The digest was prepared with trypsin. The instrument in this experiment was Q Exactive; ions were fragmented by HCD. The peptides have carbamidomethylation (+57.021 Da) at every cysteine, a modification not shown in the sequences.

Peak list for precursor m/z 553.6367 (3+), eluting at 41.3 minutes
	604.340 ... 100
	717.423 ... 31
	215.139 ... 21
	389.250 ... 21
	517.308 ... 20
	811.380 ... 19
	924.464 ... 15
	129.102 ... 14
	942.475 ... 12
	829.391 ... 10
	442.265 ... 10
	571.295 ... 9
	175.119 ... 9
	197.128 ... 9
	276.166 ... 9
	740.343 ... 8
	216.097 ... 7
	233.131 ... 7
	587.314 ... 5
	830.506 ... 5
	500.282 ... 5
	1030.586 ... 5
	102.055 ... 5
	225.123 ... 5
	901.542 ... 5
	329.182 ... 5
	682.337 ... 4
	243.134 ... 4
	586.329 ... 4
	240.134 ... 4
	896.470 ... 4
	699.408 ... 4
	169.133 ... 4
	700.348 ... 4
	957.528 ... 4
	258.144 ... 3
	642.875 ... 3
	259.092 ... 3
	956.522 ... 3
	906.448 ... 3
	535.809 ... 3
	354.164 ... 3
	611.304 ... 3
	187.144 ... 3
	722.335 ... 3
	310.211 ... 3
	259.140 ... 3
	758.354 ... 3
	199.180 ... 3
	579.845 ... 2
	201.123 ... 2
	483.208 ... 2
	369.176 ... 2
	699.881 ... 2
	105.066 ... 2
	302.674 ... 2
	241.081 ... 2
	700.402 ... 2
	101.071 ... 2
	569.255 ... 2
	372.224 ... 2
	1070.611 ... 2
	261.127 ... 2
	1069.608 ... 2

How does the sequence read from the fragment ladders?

The precursor sits at m/z 553.6367 with charge 3+, so the neutral mass is 1657.888 Da.

y ions, from the C-terminus, starting at water plus a proton (19.018):
y1 175.119: +156.101 = R
y2 276.166: +101.047 = T
y3 389.250: +113.084 = L/I
y4 517.308: +128.058 = Q
y5 604.340: +87.032 = S
y6 717.423: +113.083 = L/I
y7 830.506: +113.083 = L/I
y8 901.542: +71.036 = A
y9 1030.586: +129.044 = E
From the end of the y ladder to the whole peptide (MH+): 628.31 = a gap that this step does not resolve

The b-ion series, read from the N-terminus, with a start of 1.007 (one proton):
b2 243.134: +242.127 = maybe E + L/I, or K + N; order not shown
b? 758.354: +515.220 = a gap that this step does not resolve
b? 829.391: +71.037 = A
b? 942.475: +113.084 = L/I

b 243.134 plus y 1030.586 differs from the neutral mass plus two protons by 386.18 = a gap that this step does not resolve

Partial sequence: [242.127 Da][386.18 Da]EALLSQLTR. Leu and Ile weigh the same, so both are written L.

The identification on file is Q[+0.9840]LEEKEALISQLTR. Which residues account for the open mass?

242.127 Da is Q[+0.9840]L, whose residues add up to 242.127.
386.18 Da is EEK, whose residues add up to 386.180.
Its calculated mass is 1657.889 Da, and the precursor gives 1657.888.

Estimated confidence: secure, 99%
Fragment assignments: 101.071 immonium Q; 102.055 a1; 175.119 y1; 201.123 internal IS; 215.139 a2; 216.097 internal SQ; 225.123 b2-H2O; 240.134 internal EK-H2O; 241.081 internal EE-H2O; 243.134 b2; 258.144 internal EK; 259.092 internal EE; 259.140 y2-NH3; 276.166 y2; 302.674 y5^2; 329.182 internal KEA; 354.164 b3-H2O; 372.224 y3-NH3; 389.250 y3; 442.265 internal KEAL; 483.208 b4-H2O; 500.282 y4-NH3; 517.308 y4; 579.845 y10^2; 586.329 y5-H2O; 587.314 y5-NH3; 604.340 y5; 611.304 b5-H2O; 699.408 y6-H2O; 699.881 y12-H2O^2; 700.402 y6-NH3; 717.423 y6; 740.343 b6-H2O; 758.354 b6; 811.380 b7-H2O; 829.391 b7; 830.506 y7; 901.542 y8; 924.464 b8-H2O; 942.475 b8; 1030.586 y9